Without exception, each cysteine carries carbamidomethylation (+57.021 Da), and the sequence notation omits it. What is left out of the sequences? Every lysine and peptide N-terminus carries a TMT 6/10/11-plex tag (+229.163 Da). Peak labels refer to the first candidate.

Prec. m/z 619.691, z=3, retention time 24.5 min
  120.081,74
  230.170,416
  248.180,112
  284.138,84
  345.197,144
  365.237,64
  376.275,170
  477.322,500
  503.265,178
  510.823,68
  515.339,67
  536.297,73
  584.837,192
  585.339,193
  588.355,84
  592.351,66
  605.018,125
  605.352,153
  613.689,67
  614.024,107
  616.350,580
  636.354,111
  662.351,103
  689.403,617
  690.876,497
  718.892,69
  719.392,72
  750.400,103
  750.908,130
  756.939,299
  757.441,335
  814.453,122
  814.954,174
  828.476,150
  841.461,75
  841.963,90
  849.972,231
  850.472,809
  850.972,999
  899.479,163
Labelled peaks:
m/z 230.170: tag ion
m/z 284.138: internal PW
m/z 345.197: b1
m/z 376.275: y1
m/z 477.322: y2
m/z 503.265: b3
m/z 584.837: b8++
m/z 585.339: b8++ 13C
m/z 588.355: a4
m/z 592.351: y3
m/z 613.689: precursor-H2O+++
m/z 614.024: precursor-H2O+++ 13C
m/z 616.350: b4
m/z 689.403: y4
m/z 690.876: b10++
m/z 756.939: y11++
m/z 757.441: y11++ 13C
m/z 828.476: y5-NH3
m/z 899.479: b6
Candidate: DGTLPWLRPDTK (confidence 0.99)
Mods: only the fixed ones; Elemental formula: C79[13C]8H139N19[15N]2O23; Calculated monoisotopic mass: 1856.0562 Da; Explained intensity: 56%; Bond coverage: 8 of 11; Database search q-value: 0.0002; Organism: Chaetomium thermophilum; Order taken from the database: G2-T3, P5-W6, L7-R8

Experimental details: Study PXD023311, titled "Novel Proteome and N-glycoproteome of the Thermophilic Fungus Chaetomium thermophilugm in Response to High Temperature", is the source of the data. Species of origin: Thermochaetoides thermophila. Recorded for this sample: strain: CGMCC 3.17990; material: mycelium; medium: CCM medium; time: 3 days growth; temperature: 30, 50 and 55 °C mixed in one TMT set; fraction: 14. Enzymatic digestion was performed using trypsin. The instrument was Q Exactive Plus, and the fragmentation method was HCD.